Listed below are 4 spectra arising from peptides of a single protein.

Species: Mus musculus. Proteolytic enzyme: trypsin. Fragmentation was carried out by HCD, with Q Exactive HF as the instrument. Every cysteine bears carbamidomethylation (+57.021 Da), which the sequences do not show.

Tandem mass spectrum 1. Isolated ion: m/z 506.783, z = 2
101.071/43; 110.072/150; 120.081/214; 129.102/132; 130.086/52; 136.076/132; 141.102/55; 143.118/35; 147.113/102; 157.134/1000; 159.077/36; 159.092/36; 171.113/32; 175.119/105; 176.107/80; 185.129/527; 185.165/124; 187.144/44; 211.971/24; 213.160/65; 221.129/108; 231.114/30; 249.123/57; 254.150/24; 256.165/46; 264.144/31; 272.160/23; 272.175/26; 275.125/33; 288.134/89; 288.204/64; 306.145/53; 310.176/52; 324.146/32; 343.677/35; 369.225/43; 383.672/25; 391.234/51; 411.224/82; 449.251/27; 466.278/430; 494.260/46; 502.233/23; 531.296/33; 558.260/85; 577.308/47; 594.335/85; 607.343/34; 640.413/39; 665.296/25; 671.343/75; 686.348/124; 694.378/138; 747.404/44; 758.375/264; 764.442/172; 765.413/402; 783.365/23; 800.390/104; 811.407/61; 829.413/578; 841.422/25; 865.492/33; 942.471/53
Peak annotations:
101.071 → imm(Q)
120.081 → imm(F)
175.119 → y1
221.129 → a2
231.114 → b2-H2O
249.123 → b2
254.150 → internal-TGL-H2O
272.160 → internal-TGL
272.175 → y2
288.134 → b3-H2O
306.145 → b3
369.225 → y3
449.251 → y4-NH3
466.278 → y4
577.308 → y5-NH3
594.335 → y5
764.442 → y7
865.492 → y8
Peptide matches:
1. FTGLQPPPR, probability 99%

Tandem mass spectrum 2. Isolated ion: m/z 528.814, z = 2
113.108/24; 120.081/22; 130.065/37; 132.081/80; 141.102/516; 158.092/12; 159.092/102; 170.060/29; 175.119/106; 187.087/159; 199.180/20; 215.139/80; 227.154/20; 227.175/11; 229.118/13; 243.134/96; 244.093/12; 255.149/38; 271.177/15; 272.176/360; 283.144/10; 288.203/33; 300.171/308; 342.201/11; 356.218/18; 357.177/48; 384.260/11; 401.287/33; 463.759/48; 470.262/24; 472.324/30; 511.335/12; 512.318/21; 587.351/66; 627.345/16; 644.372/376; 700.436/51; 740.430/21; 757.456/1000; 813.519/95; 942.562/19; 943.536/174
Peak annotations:
158.092 → y1-NH3
159.092 → imm(W)
175.119 → y1
199.180 → internal-LL-CO
227.175 → internal-LL
229.118 → internal-LD
244.093 → internal-DQ
271.177 → y2-NH3
272.176 → a2
288.203 → y2
300.171 → b2
357.177 → internal-LDQ
384.260 → y3-NH3
401.287 → y3
463.759 → y7-NH3++
470.262 → internal-LDQL
511.335 → y4-H2O
512.318 → y4-NH3
627.345 → y5-NH3
644.372 → y5
740.430 → y6-NH3
757.456 → y6
943.536 → y7
Peptide matches:
1. LWLDQLLR, probability 99%

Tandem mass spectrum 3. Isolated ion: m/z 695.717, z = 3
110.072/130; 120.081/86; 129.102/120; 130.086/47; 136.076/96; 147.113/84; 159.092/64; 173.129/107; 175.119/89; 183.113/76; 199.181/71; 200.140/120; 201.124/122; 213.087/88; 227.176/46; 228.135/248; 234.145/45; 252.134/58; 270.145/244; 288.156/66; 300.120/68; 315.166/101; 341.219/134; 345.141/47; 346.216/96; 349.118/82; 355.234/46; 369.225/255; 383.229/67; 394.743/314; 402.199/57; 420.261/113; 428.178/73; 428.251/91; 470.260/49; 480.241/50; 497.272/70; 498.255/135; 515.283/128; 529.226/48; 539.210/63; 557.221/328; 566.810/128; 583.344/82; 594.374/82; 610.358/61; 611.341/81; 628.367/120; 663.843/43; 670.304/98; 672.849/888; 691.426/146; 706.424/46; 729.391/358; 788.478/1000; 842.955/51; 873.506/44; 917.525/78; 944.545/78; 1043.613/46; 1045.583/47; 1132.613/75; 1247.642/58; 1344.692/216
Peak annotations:
173.129 → a2
175.119 → y1
183.113 → b2-H2O
199.181 → internal-II-CO
200.140 → internal-LN-CO
201.124 → b2
213.087 → internal-PD
227.176 → internal-II
228.135 → internal-LN
270.145 → b3-H2O
288.156 → b3
300.120 → internal-PDS
315.166 → internal-SLN
341.219 → internal-LNI
345.141 → internal-SGAE
346.216 → y6++
369.225 → y3
383.229 → b4-H2O
394.743 → y7++
402.199 → internal-SSLN
420.261 → internal-PPPK
428.178 → internal-PDSGA
428.251 → internal-SLNI
497.272 → b5-H2O
498.255 → b5-NH3
515.283 → b5
557.221 → internal-PDSGAE
566.810 → y11++
594.374 → y5
610.358 → b6-H2O
611.341 → b6-NH3
628.367 → b6
663.843 → y13-H2O++
672.849 → y13++
691.426 → y6
729.391 → y14++
788.478 → y7
842.955 → y16++
917.525 → y8
1045.583 → y10
1132.613 → y11
1247.642 → y12
1344.692 → y13
Peptide matches:
1. LSSLNIIPDSGAEPPPKPPR, probability 99%
Probable co-eluting peptide: NSM[Oxidation]VALVENLASK [z=2] - y1 147.113, y2 234.145, b3 349.118, y8 873.506, y9 944.545, y10 1043.613

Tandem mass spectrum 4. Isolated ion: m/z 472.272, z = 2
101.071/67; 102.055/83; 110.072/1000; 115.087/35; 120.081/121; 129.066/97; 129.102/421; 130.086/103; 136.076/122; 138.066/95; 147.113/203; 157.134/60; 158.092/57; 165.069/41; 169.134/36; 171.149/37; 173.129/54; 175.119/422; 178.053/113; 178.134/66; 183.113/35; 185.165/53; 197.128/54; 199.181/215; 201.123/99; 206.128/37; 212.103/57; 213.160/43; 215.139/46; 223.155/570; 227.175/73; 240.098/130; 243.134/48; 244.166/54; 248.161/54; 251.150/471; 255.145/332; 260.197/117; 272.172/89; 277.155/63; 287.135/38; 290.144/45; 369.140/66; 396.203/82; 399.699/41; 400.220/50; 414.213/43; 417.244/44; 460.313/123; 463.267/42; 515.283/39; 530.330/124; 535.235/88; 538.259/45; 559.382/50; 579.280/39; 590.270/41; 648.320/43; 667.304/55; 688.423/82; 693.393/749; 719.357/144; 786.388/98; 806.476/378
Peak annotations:
102.055 → imm(E)
110.072 → imm(H)
136.076 → imm(Y)
158.092 → y1-NH3
175.119 → y1
199.181 → internal-IL-CO
215.139 → internal-LE-CO
223.155 → a2
227.175 → internal-IL
243.134 → internal-LE
251.150 → b2
255.145 → b4-H2O++
277.155 → internal-LY
287.135 → y2-NH3
396.203 → b3-H2O
400.220 → y3-NH3
414.213 → b3
417.244 → y3
463.267 → precursor-H2O++
530.330 → y4
693.393 → y5
806.476 → y6
Peptide matches:
1. HLYILER, probability 99%

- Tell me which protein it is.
  [F-actin]-monooxygenase MICAL1 (Mical1, Q8VDP3).

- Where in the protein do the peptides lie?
  FTGLQPPPR (181-189), HLYILER (689-695), LSSLNIIPDSGAEPPPKPPR (800-819), LWLDQLLR (956-963).

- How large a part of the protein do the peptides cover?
  4% of the protein: 44 of 1048 residues.